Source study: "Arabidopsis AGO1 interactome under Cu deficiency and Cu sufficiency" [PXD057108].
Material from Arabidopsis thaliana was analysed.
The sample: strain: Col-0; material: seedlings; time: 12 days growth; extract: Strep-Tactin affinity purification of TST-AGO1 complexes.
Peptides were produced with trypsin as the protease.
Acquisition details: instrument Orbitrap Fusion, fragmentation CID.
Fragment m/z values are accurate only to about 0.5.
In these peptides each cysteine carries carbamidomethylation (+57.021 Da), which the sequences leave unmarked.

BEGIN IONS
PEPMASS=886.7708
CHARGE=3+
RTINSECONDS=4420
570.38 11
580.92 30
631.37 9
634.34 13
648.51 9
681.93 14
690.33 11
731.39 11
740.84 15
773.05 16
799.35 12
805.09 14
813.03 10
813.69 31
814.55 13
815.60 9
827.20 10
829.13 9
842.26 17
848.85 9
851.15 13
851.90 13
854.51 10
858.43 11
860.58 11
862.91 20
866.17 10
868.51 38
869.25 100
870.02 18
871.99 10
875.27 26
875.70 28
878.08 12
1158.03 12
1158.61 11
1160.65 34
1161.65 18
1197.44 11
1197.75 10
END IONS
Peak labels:
y6	634.34
y11	1160.65
y11 2+	580.92
y12 2+	631.37
y13 2+	681.93
y14 2+	731.39
y22 2+	1158.03
b11	1197.75
b16 2+	842.26
y11 isotope	1161.65
Putative peptide: DLDPSGWELALVTTPSNDISAATER - high, 90%
PTMs: none | Molecular formula: C114H180N30O43 | Calculated monoisotopic mass: 2657.2821 Da | Observed mass: 2657.291 Da